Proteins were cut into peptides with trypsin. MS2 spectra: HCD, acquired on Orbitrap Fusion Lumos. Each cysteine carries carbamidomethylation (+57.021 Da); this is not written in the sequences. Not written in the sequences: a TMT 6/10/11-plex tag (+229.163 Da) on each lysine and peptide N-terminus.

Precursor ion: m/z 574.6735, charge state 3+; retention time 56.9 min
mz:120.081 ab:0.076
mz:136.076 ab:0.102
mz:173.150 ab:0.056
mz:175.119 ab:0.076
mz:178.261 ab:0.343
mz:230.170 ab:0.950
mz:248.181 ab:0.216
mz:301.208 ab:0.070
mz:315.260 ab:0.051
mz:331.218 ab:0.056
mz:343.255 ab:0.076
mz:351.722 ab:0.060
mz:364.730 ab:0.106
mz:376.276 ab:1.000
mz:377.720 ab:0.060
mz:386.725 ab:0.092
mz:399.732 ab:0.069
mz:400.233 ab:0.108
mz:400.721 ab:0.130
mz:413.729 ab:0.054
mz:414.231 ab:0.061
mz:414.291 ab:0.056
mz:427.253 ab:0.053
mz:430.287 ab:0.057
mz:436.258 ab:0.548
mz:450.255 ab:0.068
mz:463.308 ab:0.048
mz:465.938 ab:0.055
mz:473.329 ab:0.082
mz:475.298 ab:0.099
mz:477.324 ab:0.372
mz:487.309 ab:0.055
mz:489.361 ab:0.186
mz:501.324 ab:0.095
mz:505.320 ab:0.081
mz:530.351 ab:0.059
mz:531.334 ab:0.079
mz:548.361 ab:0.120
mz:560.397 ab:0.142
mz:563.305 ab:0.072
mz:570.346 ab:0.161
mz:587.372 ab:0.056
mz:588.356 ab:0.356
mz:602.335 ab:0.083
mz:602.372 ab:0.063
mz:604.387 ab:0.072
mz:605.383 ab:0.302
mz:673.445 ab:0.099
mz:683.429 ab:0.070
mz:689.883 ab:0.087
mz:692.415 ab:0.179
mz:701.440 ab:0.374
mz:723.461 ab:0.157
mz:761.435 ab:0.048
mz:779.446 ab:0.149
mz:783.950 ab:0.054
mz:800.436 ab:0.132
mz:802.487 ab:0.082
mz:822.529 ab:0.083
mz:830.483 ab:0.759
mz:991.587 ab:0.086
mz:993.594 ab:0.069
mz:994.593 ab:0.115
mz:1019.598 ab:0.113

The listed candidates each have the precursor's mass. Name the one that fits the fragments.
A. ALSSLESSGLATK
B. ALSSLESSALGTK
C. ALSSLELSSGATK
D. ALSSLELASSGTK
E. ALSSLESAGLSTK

Candidate C: ALSSLELSSGATK. Totals of matched b and y ions: 9 for A, 8 for B, 12 for C, 9 for D and 8 for E.

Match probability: 0.99
Fragment annotation: 230.170 intact tag | 301.208 b1 | 376.276 y1 | 414.291 b2 | 473.329 a3 | 477.324 y2 | 501.324 b3 | 530.351 y3-H2O | 531.334 y3-NH3 | 548.361 y3 | 570.346 b4-H2O | 587.372 y4-H2O | 588.356 b4 | 605.383 y4 | 673.445 a5 | 683.429 b5-H2O | 692.415 y5 | 701.440 b5 | 761.435 y6-H2O | 779.446 y6 | 802.487 a6 | 830.483 b6